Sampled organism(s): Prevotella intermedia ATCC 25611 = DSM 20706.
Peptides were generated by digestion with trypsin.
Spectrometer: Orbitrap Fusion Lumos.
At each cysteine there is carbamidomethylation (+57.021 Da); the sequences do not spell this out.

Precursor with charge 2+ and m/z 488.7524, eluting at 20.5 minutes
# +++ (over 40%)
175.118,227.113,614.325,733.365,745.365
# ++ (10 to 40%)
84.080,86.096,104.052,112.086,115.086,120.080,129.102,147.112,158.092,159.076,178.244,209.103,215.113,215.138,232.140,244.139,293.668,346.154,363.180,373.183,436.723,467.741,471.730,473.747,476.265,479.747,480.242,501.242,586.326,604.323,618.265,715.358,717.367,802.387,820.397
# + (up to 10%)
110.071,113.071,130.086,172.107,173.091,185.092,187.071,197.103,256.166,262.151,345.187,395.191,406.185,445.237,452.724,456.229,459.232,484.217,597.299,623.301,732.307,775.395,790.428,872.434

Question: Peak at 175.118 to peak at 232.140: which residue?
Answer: A residue mass of 57.021, that of glycine (G), matches the observed gap of 57.022.

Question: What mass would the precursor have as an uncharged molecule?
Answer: Neutral mass = 2 × (m/z − 1.00728) = 975.490 Da.

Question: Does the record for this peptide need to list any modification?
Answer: No modifications to list.

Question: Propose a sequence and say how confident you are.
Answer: SREQLMGR
Estimated confidence: 99%

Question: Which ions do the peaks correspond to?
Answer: 175.118 y1; 232.140 y2; 363.180 y3; 476.265 y4; 604.323 y5; 733.365 y6; 445.237 y7²⁺; 244.139 b2; 373.183 b3; 501.242 b4; 614.325 b5; 745.365 b6; 802.387 b7; 158.092 y1-NH3; 215.113 y2-NH3; 346.154 y3-NH3; 715.358 y6-H2O; 872.434 y7-NH3; 436.723 y7-NH3²⁺; 227.113 b2-NH3; 484.217 b4-NH3; 597.299 b5-NH3; 345.187 a3; 586.326 a5; 717.367 a6; 479.747 prec-H2O²⁺; 480.242 prec-NH3²⁺; 86.096 imm. L/I; 104.052 imm. M; 112.086 imm. R-NH3